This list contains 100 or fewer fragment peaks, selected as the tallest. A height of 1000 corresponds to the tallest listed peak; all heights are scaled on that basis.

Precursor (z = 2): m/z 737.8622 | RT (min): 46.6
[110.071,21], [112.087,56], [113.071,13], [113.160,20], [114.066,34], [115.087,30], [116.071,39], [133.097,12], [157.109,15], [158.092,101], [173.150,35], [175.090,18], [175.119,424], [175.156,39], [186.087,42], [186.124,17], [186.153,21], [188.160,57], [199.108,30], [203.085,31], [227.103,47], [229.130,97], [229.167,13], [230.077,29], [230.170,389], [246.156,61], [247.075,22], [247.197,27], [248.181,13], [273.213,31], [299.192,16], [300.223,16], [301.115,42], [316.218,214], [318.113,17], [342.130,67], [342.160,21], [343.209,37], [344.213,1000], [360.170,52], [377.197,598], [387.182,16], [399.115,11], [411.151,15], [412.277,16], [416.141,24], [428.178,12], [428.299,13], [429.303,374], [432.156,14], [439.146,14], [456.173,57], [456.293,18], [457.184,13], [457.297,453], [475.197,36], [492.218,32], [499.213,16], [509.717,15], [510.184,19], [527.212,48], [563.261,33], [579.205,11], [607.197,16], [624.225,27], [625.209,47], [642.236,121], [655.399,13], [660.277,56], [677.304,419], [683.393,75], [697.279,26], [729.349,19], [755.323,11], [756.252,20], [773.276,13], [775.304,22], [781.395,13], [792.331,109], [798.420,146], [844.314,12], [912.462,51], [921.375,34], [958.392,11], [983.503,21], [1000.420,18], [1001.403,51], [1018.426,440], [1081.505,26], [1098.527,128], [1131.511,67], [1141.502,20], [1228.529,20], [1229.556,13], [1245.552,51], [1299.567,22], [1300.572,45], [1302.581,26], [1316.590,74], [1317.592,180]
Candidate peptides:
* (+229.16)-NIPEDNADMAR, 99%
Mods: a TMT 6/10/11-plex tag on the N-terminus | Chemical formula: C57[13C]4H100N17[15N]O22S | Calculated monoisotopic mass: 1473.7085 Da | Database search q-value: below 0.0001 | Protein match: Bifunctional purine biosynthesis protein ATIC (ATIC, P31939) | Organism: Homo sapiens | Neutral mass: 1473.710 Da
Matched peaks: 112.087 = R-NH3 immonium; 157.109 = y1-H2O; 158.092 = y1-NH3; 175.090 = internal MA-CO; 175.119 = y1; 186.087 = internal NA; 199.108 = internal PE-CO; 203.085 = internal MA; 227.103 = internal PE; 229.130 = y2-NH3; 230.077 = internal DN; 230.170 = tag ion; 246.156 = y2; 247.075 = internal DM; 301.115 = internal DNA; 316.218 = a1; 318.113 = internal ADM; 342.130 = internal PED; 344.213 = b1; 360.170 = y3-NH3; 377.197 = y3; 416.141 = internal DNAD; 429.303 = a2; 432.156 = internal NADM; 456.173 = internal PEDN; 457.297 = b2; 475.197 = y4-NH3; 509.717 = y9++; 527.212 = internal PEDNA; 563.261 = y5; 642.236 = internal PEDNAD; 655.399 = a4; 660.277 = y6-NH3; 677.304 = y6; 683.393 = b4; 729.349 = p-NH3++; 775.304 = y7-NH3; 781.395 = b5-NH3; 792.331 = y7; 798.420 = b5; 912.462 = b6; 921.375 = y8; 983.503 = b7; 1000.420 = y9-H2O; 1001.403 = y9-NH3; 1018.426 = y9; 1081.505 = b8-NH3; 1098.527 = b8; 1131.511 = y10; 1229.556 = b9

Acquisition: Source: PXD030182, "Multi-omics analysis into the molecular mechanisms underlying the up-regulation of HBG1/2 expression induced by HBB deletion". The sample was prepared from Homo sapiens. Sample details: strain: HUDEP2; material: cells; mixed conditions: wild type and HBB knockout. Proteolysis was carried out with trypsin. Data were collected with HCD fragmentation on LTQ Orbitrap.